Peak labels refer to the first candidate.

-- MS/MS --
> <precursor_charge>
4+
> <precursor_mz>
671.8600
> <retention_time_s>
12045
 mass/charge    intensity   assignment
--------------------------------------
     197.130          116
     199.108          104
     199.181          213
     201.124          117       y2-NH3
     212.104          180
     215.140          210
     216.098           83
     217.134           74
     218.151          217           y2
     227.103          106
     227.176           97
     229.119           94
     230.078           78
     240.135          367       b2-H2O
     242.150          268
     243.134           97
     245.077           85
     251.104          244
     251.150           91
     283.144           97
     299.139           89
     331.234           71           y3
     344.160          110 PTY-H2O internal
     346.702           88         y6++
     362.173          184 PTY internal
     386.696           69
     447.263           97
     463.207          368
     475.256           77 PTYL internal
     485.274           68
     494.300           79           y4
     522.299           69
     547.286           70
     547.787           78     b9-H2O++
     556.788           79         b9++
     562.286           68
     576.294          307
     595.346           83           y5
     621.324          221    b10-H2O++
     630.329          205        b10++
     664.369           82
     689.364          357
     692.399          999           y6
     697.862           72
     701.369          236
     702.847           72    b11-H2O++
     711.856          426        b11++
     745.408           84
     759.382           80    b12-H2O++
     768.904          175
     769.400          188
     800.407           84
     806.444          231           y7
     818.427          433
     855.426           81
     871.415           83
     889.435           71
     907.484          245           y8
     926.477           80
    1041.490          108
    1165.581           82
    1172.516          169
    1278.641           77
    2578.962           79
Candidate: EKLEAYQHLFYLLQTNPTYLAK picked at isotope +1
ID confidence: 90%
Mods: none
Molecular formula: C127H191N29O35
Monoisotopic mass: 2682.4057 Da
Bond coverage: 10 of 21
Source protein: Ras GTPase-activating-like protein IQGAP1 (IQGAP1, P46940)
Residues: 967-988
Protein's organism: Homo sapiens
Precursor neutral mass: 2683.411 Da (M+1 peak)
Stretches of unproven order: E1-L9, L12-Q14, A21-K22

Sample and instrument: Biological source: Homo sapiens. Experimental condition: material: colon mucosa biopsy (sigmoid); clinical group: healthy control; method: nanoLC C18, Q Exactive Plus, positive DDA, label-free. Digestion of the proteins employed trypsin. Fragmentation | HCD.